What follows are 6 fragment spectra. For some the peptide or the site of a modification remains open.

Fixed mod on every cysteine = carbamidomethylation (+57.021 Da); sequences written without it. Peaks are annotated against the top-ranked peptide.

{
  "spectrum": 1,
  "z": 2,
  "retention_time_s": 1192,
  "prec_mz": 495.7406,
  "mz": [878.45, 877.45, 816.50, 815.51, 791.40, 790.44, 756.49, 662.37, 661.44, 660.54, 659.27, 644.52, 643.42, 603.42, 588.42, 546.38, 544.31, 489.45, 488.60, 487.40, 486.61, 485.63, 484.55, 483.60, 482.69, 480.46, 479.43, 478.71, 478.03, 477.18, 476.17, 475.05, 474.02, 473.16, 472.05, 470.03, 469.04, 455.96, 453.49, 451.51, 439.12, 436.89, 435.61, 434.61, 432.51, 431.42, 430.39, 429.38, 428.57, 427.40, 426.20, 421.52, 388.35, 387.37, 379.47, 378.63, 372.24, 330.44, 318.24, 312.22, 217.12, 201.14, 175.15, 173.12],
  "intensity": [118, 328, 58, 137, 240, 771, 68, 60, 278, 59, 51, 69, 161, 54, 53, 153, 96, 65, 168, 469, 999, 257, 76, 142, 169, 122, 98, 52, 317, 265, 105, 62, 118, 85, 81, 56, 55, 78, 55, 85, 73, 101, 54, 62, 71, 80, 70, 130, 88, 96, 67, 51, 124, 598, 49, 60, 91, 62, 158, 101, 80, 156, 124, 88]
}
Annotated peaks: p-H2O^2+ at 486.61 | y6 at 790.44 | y7 at 877.45 | y5 at 661.44 | y6 isotope at 791.40 | y2 at 318.24 | b2 at 201.14 | y4 at 546.38 | y1 at 175.15 | y7 isotope at 878.45 | b3-H2O at 312.22 | b5 at 544.31 | a2 at 173.12 | y5 isotope at 662.37
Likeliest peptide: ISEDVEE[+14.0157]R (0.80); alternatively ISEDVE[+14.0157]ER (0.10)
The peaks do not settle the modification site.

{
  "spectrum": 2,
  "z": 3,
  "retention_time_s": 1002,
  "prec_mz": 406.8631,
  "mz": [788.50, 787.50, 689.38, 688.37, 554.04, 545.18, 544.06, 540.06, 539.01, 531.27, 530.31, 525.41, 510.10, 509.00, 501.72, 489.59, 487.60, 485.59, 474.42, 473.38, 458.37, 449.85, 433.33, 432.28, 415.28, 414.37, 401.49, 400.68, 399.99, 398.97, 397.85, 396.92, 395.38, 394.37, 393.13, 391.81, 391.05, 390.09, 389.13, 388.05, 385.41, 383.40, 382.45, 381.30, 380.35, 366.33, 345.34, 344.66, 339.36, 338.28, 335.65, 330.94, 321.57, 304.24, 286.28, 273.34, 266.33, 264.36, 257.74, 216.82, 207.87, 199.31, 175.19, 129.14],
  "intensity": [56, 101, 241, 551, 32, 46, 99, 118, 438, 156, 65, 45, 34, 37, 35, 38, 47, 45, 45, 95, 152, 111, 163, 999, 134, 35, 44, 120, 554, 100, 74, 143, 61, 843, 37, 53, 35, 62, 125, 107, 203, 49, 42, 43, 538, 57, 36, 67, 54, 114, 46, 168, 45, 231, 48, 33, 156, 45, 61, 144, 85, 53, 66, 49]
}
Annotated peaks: b3 at 432.28 | y6^2+ at 394.37 | y6-H2O^2+ at 385.41 | b3 isotope at 433.33 | b3^2+ at 216.82 | b3-NH3 at 415.28 | y3 at 389.13 | y6 at 787.50 | b7^2+ at 473.38 | y1 at 175.19 | y6 isotope at 788.50 | y4^2+ at 273.34
Likeliest peptide: N[+0.9840]RCQNRDVR (0.20); alternatively NRCQN[+0.9840]RDVR (0.20)
The peaks do not settle the modification site.

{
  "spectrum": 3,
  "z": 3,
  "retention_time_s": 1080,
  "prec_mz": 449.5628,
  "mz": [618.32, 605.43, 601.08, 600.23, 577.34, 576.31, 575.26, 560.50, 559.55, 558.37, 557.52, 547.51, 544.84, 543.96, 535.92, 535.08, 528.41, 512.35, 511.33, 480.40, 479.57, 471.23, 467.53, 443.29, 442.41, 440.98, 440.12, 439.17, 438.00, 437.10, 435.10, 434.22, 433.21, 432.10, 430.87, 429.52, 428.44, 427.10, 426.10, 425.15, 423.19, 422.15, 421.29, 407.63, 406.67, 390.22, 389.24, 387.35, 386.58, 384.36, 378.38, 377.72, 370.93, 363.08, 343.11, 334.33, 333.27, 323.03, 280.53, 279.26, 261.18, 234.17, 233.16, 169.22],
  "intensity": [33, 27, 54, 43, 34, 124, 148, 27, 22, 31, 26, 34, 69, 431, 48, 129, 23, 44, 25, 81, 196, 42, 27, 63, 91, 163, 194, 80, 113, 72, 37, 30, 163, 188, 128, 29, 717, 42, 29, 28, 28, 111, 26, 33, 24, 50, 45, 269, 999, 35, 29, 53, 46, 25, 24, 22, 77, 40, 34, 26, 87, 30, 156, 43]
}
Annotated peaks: y7^2+ at 386.58 | y10^2+ at 543.96 | y4 at 432.10 | a2 at 233.16 | b5 at 575.26 | b2 at 261.18 | y3 at 333.27 | b3 at 389.24 | y5 at 560.50
Likeliest peptide: M[+15.9949]LQADPN[+0.9840]KVSAR (0.85); alternatively M[+15.9949]LQ[+0.9840]ADPNKVSAR (0.10)
The peaks do not settle the modification site.

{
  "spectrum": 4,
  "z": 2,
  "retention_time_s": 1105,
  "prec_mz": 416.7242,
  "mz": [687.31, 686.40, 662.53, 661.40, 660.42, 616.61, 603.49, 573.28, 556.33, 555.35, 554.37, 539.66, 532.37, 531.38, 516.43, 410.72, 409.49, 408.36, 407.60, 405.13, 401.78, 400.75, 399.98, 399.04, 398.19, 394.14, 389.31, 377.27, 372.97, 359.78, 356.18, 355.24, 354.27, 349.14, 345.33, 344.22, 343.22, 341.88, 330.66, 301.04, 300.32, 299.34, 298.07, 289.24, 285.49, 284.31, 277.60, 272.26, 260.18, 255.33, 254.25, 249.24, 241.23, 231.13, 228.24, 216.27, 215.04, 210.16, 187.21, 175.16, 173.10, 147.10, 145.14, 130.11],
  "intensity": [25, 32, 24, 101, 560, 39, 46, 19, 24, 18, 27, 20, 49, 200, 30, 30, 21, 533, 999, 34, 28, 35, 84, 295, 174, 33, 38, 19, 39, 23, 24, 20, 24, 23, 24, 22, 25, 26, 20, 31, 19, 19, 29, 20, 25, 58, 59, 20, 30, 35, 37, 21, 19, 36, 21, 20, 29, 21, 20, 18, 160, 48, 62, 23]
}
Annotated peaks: p-H2O^2+ at 407.60 | y5 at 660.42 | y4 at 531.38 | b2 at 173.10 | y5 isotope at 661.40 | a2 at 145.14 | y4 isotope at 532.37 | y1 at 147.10 | b6 at 686.40 | y2 at 260.18 | b5-NH3 at 556.33 | y1-NH3 at 130.11 | b5 at 573.28
Likeliest peptide: ATEE[+14.0157]QLK (0.80)

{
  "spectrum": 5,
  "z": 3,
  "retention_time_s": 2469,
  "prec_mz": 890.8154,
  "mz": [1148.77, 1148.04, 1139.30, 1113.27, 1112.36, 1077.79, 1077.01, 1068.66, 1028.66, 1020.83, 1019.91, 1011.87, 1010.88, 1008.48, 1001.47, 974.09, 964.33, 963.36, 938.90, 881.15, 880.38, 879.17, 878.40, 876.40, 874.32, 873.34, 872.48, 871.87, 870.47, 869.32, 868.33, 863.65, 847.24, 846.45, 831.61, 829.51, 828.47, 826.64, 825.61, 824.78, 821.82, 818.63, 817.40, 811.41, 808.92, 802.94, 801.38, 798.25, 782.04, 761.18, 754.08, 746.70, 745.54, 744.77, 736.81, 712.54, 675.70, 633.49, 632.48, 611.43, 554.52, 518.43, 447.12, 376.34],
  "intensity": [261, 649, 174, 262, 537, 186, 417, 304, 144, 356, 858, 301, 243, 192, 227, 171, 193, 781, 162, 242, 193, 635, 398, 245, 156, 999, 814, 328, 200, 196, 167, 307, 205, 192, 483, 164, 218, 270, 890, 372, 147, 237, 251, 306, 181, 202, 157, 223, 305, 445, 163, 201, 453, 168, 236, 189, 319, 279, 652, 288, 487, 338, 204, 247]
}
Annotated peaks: y8 at 873.34 | b12^2+ at 632.48 | y10 at 1148.77 | b8-NH3 at 876.40 | b13^2+ at 712.54 | y13^2+ at 754.08 | y8 isotope at 874.32
Likeliest peptide: [+27.9949]-LSLRQPGLAEAVCVKFLEDALGQK (0.25); alternatively LS[+27.9949]LRQPGLAEAVCVKFLEDALGQK (0.10)
The peaks do not settle the modification site.

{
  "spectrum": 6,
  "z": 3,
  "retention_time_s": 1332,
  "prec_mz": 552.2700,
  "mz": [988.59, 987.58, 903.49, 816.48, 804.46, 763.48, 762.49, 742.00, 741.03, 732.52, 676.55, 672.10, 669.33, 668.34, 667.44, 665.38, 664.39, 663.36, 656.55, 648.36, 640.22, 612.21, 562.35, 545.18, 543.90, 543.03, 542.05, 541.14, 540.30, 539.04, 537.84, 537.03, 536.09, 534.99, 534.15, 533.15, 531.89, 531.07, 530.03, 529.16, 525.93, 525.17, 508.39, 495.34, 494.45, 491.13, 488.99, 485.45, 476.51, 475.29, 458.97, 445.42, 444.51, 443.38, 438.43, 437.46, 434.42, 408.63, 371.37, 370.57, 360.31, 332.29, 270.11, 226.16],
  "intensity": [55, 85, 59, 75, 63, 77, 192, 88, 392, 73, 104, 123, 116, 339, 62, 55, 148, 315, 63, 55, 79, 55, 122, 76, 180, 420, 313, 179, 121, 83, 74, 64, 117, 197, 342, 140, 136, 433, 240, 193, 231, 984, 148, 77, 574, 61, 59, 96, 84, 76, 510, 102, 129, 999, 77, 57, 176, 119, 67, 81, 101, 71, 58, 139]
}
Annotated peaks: y9^2+ or b13^3+ at 494.45 | b5 at 668.34 | y6 at 663.36 | y7 at 762.49 | y6 isotope at 664.39 | y12^2+ at 672.10 | y5 at 562.35 | b5 isotope at 669.33 | y3 at 360.31 | y9-H2O^2+ at 485.45 | y9 at 987.58 | y7 isotope at 763.48 | y4 at 475.29 | y6^2+ at 332.29 | b11^2+ at 648.36 | y9 isotope at 988.59
Likeliest peptide: [+27.9949]-M[+15.9949]HNQIPQVTSDGKR (0.85)

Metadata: Derived from Homo sapiens. The study asks which proteins co-assemble with polyglycine aggregates. Clonal HEK293T lines carrying doxycycline-suppressible 15xGly-eGFP-3xHA or 99xGly-eGFP-3xHA constructs were grown 14 days without doxycycline (transgene induced) or with doxycycline (suppressed), then soluble and insoluble lysate fractions were anti-HA immunoprecipitated and analysed by gel-slice LC-MS/MS. The proteins were cleaved with trypsin. Instrument: LTQ Orbitrap Elite (fragmentation by CID). Low-resolution MS/MS; allow 0.5 m/z on fragment masses.